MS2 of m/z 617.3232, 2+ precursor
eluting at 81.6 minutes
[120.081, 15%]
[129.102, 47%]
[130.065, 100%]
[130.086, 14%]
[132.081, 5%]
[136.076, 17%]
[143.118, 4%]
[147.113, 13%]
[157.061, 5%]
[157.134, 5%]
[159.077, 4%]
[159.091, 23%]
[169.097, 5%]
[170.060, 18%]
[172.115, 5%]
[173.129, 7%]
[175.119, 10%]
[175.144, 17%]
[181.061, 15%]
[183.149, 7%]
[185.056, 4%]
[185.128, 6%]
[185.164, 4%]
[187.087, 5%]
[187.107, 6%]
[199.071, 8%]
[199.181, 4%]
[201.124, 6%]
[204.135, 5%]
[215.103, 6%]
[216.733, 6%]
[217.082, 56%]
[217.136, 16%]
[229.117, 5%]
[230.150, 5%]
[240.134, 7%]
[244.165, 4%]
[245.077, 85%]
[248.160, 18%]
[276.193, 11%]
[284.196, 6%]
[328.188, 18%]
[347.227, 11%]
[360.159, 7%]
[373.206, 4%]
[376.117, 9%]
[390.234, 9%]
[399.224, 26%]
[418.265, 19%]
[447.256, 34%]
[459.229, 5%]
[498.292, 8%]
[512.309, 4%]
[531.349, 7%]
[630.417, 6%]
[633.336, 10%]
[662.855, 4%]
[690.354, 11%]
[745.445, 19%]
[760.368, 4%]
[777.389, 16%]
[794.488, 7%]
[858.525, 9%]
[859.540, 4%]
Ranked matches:
#1 DEMIDVIAVTK (very strong)
Modifications: none | Chemical formula: C53H92N12O19S | Calculated monoisotopic mass: 1232.6322 Da | Mass error: -0.3 ppm | Matched intensity: 44% | Bond coverage: 9 of 10 | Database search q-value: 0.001 | Protein: Large ribosomal subunit protein uL3 (rpl3, Q8NKF4) | Location: 213-223 | Species: Aspergillus fumigatus | Observed mass: 1232.632 Da | Order taken from the database: D1-E2
Assignments:
[120.081, 15%] ?
[129.102, 47%] y1-H2O
[130.065, 100%] ?
[130.086, 14%] y1-NH3
[132.081, 5%] ?
[136.076, 17%] ?
[143.118, 4%] ?
[147.113, 13%] y1
[157.061, 5%] ?
[157.134, 5%] ?
[159.077, 4%] ?
[159.091, 23%] ?
[169.097, 5%] ?
[170.060, 18%] ?
[172.115, 5%] ?
[173.129, 7%] ?
[175.119, 10%] ?
[175.144, 17%] ?
[181.061, 15%] ?
[183.149, 7%] ?
[185.056, 4%] ?
[185.128, 6%] ?
[185.164, 4%] ?
[187.087, 5%] ?
[187.107, 6%] ?
[199.071, 8%] ?
[199.181, 4%] ?
[201.124, 6%] ?
[204.135, 5%] ?
[215.103, 6%] ?
[216.733, 6%] ?
[217.082, 56%] a2
[217.136, 16%] ?
[229.117, 5%] ?
[230.150, 5%] y2-H2O
[240.134, 7%] ?
[244.165, 4%] ?
[245.077, 85%] b2
[248.160, 18%] y2
[276.193, 11%] ?
[284.196, 6%] internal-VIA
[328.188, 18%] internal-IDV
[347.227, 11%] y3
[360.159, 7%] internal-MID
[373.206, 4%] ?
[376.117, 9%] b3
[390.234, 9%] ?
[399.224, 26%] internal-DVIA
[418.265, 19%] y4
[447.256, 34%] ?
[459.229, 5%] internal-MIDV
[498.292, 8%] ?
[512.309, 4%] ?
[531.349, 7%] y5
[630.417, 6%] y6
[633.336, 10%] ?
[662.855, 4%] ?
[690.354, 11%] ?
[745.445, 19%] y7
[760.368, 4%] ?
[777.389, 16%] ?
[794.488, 7%] ?
[858.525, 9%] y8
[859.540, 4%] ?

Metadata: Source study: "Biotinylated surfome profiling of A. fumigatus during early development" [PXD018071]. The sample under study is from Aspergillus fumigatus CEA10. Recorded for this sample: strain: CEA10; extract: SDS buffer extract. Digestion of the proteins employed trypsin. The measurements were made on Q Exactive HF.